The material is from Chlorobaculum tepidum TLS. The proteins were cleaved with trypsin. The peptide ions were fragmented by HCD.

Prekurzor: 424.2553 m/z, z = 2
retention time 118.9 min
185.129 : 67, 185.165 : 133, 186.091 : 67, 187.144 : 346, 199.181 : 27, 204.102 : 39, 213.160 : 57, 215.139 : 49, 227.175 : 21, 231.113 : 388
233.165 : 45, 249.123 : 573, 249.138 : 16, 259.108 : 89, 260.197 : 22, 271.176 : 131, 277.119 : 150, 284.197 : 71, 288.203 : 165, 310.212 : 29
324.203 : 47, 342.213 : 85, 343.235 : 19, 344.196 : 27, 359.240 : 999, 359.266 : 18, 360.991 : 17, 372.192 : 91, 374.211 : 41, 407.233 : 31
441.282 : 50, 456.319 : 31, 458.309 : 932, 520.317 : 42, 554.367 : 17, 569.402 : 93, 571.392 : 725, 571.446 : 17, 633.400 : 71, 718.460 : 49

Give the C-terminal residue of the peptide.
Arginine, i.e. R.

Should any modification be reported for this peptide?
No, nothing to report.

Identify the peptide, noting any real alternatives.
EFLVALR, near certain, 99%

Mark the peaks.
[(185.129, "AL internal"), (185.165, "LV-CO internal"), (213.160, "LV internal"), (249.123, "a2"), (259.108, "b2-H2O"), (271.176, "y2-NH3"), (277.119, "b2"), (284.197, "LVA internal"), (288.203, "y2"), (342.213, "y3-NH3"), (359.240, "y3"), (372.192, "b3-H2O"), (441.282, "y4-NH3"), (458.309, "y4"), (554.367, "y5-NH3"), (571.392, "y5"), (718.460, "y6")]